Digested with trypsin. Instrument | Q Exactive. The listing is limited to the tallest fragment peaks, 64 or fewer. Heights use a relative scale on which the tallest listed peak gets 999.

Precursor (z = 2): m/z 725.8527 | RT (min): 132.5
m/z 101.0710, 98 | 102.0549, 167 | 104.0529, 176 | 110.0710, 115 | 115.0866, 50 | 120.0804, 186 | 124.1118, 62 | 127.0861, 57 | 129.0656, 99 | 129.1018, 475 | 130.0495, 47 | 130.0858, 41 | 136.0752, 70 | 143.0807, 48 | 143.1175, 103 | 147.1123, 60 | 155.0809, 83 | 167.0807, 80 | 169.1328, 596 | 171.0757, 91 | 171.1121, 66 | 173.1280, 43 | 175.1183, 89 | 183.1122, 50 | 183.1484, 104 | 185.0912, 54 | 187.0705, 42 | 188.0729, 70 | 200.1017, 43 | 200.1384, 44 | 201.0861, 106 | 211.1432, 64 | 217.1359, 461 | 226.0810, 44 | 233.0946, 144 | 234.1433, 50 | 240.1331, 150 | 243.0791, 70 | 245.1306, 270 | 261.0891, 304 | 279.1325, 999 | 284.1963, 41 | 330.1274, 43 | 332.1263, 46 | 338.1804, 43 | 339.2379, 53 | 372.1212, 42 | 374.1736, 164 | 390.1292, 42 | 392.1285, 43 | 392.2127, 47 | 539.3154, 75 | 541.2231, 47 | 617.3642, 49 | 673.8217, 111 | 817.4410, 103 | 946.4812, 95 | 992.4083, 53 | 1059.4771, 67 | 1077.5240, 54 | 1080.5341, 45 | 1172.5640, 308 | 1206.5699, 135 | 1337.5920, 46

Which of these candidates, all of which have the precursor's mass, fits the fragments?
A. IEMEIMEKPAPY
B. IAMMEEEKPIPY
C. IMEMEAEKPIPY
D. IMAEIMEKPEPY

IMEMEAEKPIPY, choice C. Count of matched b and y ions: 5 for A, 6 for B, 12 for C and 6 for D.

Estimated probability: 99%
Assignments: immonium E = 102.0549 | immonium M = 104.0529 | immonium Y = 136.0752 | a2 = 217.1359 | b2 = 245.1306 | y2 = 279.1325 | int(EAE) = 330.1274 | int(MEA) = 332.1263 | int(KPI) = 339.2379 | int(EME-H2O) = 372.1212 | b3 = 374.1736 | int(EME) = 390.1292 | int(MEM) = 392.1285 | y3 = 392.2127 | y5 = 617.3642 | y7 = 817.4410 | y8 = 946.4812 | b9 = 1059.4771 | y9 = 1077.5240 | b10 = 1172.5640 | y10 = 1206.5699 | y11 = 1337.5920